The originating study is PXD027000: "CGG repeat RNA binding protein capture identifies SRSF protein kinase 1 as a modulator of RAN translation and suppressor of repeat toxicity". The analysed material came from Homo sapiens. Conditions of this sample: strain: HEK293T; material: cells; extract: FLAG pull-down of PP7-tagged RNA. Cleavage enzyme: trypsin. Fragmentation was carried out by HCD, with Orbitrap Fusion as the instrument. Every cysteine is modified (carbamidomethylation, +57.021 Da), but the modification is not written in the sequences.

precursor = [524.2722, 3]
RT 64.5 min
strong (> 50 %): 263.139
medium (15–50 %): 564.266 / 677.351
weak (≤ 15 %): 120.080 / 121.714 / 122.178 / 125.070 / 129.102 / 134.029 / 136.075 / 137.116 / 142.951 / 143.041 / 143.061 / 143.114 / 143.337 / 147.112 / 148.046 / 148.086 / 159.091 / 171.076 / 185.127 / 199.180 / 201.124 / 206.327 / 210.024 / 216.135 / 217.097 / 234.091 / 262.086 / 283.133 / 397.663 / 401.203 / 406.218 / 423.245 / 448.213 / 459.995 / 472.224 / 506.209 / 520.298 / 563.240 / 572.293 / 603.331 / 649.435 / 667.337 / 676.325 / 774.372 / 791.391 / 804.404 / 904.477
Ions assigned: 136.075: imm. Y | 185.127: y1 | 401.203: y3 | 406.218: b4-NH3 | 423.245: b4 | 472.224: int(PM(ox)IN) | 520.298: b5 | 564.266: y4 | 603.331: b6-CH4SO | 667.337: b6 | 677.351: y5 | 774.372: y6-NH3 | 791.391: y6 | 904.477: y7
Assignment: K(+8)TGQPM(ox)INLYTDR(+10) (confidence 98%)
Modifications: a heavy SILAC label on K1, oxidation on M6 and a heavy SILAC label on R13
Cleavages seen: 8 of 12
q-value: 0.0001
From protein: RNA-binding protein FUS (FUS, P35637)
Protein positions: 316-328
Taxon: Homo sapiens
Observed mass: 1569.795 Da
Order not shown by the fragments: K1-Q4, T11-D12